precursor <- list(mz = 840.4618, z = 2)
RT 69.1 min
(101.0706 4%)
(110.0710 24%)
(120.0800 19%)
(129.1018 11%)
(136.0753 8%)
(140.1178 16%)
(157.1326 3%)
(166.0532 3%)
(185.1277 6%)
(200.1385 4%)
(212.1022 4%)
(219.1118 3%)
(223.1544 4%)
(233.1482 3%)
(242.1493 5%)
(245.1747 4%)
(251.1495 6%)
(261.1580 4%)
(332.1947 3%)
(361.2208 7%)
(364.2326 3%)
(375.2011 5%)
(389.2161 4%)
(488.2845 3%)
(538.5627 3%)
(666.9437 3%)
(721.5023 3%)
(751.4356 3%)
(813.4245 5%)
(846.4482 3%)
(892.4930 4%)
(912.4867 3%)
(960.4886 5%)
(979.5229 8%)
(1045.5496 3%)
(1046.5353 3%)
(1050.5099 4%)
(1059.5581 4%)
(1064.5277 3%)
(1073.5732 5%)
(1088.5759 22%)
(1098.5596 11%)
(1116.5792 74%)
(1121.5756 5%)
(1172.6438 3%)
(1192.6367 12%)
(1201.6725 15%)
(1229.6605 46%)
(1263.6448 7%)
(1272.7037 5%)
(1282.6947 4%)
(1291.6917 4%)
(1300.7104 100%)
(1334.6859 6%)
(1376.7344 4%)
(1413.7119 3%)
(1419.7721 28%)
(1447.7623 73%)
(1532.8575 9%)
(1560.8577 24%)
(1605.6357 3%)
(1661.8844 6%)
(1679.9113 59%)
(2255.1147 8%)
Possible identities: {"IAGFVKEFSHIAFLT": "99%"}
Mods: none | Theoretical neutral mass: 1678.9083 Da | Error: +0.5 ppm
Fragment annotation:
imm. H 110.07
imm. F 120.08
a2 157.13
b2 185.13
internal-AF 219.11
internal-HI-CO 223.15
y2 233.15
b3 242.15
internal-HI 251.15
internal-FL 261.16
internal-IAF 332.19
a4 361.22
internal-AGFV 375.20
b4 389.22
b5 488.28
b8 892.49
b9 979.52
y9-H2O 1046.54
y9 1064.53
b10-H2O 1098.56
b10 1116.58
y10 1192.64
a11 1201.67
b11 1229.66
a12 1272.70
b12-H2O 1282.69
y11 1291.69
b12 1300.71
a13 1419.77
b13 1447.76
a14 1532.86
b14 1560.86
precursor 1679.91

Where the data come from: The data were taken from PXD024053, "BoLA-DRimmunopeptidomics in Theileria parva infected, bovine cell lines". organism=Bos taurus. No digest: the peptides were measured without adding a protease.